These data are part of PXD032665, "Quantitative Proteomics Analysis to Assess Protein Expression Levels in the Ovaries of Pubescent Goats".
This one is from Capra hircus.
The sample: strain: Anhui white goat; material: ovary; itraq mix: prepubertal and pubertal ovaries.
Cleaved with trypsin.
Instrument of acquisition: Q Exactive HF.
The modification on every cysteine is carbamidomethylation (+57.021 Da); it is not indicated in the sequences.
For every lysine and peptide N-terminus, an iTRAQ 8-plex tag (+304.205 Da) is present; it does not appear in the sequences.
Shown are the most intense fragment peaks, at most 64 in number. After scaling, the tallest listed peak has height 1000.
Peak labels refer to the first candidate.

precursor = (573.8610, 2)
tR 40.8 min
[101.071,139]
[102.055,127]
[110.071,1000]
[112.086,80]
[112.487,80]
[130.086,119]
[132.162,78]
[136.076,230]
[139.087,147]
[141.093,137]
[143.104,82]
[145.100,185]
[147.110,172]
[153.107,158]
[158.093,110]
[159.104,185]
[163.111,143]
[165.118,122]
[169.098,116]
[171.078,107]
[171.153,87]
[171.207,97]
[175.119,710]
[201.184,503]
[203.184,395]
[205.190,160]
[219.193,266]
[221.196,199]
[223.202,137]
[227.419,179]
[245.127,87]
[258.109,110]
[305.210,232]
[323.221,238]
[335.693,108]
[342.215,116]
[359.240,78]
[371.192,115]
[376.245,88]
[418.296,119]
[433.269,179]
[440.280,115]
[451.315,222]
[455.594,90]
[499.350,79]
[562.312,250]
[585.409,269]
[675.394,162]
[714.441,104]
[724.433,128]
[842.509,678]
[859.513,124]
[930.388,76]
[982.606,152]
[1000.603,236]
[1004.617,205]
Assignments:
* 175.119 = y1
* 359.240 = y3
* 585.409 = y5
* 714.441 = y6
* 433.269 = b1
* 562.312 = b2
* 675.394 = b3
* 859.513 = b5
* 158.093 = y1-NH3
* 342.215 = y3-NH3
* 101.071 = imm(Q)
* 102.055 = imm(E)
* 112.086 = imm(R-NH3)
* 305.210 = whole tag
Peptide candidates:
  QELLAIR - fair
  QELLALR - speculative
The I/L forms fit the peaks equally well.